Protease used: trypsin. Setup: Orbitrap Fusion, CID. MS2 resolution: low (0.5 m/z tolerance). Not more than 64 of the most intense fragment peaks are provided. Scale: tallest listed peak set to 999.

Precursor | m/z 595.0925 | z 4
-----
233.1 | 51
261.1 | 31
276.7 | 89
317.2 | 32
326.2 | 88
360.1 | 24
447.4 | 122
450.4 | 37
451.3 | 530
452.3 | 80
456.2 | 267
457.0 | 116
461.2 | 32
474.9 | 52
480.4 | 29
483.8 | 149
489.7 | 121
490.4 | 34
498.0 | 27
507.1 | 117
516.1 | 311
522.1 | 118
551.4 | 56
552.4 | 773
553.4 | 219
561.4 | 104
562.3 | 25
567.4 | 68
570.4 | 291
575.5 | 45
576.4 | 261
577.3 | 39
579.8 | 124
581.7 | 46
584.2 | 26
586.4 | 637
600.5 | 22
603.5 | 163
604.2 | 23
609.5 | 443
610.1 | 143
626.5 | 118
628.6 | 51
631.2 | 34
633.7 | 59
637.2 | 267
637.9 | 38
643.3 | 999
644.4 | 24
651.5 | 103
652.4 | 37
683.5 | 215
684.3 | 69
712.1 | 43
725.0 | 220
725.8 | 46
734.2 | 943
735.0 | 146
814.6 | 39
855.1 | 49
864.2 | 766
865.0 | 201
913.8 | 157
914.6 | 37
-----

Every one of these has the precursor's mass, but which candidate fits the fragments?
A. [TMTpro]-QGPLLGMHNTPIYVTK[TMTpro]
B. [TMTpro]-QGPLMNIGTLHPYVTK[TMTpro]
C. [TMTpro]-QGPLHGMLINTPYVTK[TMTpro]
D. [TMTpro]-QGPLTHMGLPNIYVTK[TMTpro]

C - [TMTpro]-QGPLHGMLINTPYVTK[TMTpro]. A count of matched b and y ions gives 12 for A, 13 for B, 15 for C and 11 for D.

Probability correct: 99%
Identified fragments:
| m/z | ion |
|---|---|
| 451.3 | y1 |
| 552.4 | y2 |
| 276.7 | y2^2+ |
| 651.5 | y3 |
| 326.2 | y3^2+ |
| 814.6 | y4 |
| 507.1 | y6^2+ |
| 490.4 | b2 |
| 626.5 | b9^2+ |
| 683.5 | b10^2+ |
| 734.2 | b11^2+ |
| 864.2 | b13^2+ |
| 913.8 | b14^2+ |
| 725.0 | b11-H2O^2+ |
| 452.3 | y1 isotope |
| 553.4 | y2 isotope |
| 652.4 | y3 isotope |